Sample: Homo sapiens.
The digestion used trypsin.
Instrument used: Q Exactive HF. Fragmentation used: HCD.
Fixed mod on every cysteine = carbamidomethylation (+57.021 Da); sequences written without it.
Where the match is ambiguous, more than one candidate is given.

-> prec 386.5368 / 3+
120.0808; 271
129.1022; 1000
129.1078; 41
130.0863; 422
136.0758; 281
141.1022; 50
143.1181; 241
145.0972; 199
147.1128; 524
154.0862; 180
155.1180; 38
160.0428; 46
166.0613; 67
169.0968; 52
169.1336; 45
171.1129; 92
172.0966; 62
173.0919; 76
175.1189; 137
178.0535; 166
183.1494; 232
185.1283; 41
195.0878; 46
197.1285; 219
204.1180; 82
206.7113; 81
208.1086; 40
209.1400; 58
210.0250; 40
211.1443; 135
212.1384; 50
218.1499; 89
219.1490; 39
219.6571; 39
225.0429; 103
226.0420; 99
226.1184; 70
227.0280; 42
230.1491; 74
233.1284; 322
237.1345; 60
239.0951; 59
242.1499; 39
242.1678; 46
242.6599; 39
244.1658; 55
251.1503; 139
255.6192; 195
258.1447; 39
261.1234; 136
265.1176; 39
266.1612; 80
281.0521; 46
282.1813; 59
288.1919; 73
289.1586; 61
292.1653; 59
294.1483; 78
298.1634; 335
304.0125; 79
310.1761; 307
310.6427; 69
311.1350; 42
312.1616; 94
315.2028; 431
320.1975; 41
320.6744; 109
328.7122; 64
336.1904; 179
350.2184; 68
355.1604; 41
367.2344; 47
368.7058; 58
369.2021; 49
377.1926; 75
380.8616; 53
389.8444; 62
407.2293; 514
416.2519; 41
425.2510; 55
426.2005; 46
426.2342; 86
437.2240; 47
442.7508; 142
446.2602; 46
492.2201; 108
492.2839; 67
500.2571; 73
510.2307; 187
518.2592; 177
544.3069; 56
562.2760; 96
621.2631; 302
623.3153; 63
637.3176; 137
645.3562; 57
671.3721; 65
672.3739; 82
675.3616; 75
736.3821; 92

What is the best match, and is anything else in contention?
HKEDLQPYK
How sure: secure

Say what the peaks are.
  147.1128 y1
  310.1761 y2
  407.2293 y3
  204.1180 y3++
  266.1612 b2
  510.2307 b4
  255.6192 b4++
  623.3153 b5
  312.1616 b5++
  129.1022 y1-H2O
  130.0863 y1-NH3
  292.1653 y2-H2O
  518.2592 y4-NH3
  377.1926 b3-H2O
  492.2201 b4-H2O
  380.8616 p-NH3+++
  136.0758 immonium Y

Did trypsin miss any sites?
1 found, after K2.

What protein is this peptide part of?
DnaJ homolog subfamily C member 13 (DNAJC13, O75165), residues 1383 to 1391.

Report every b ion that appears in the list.
b2, b4 and b5.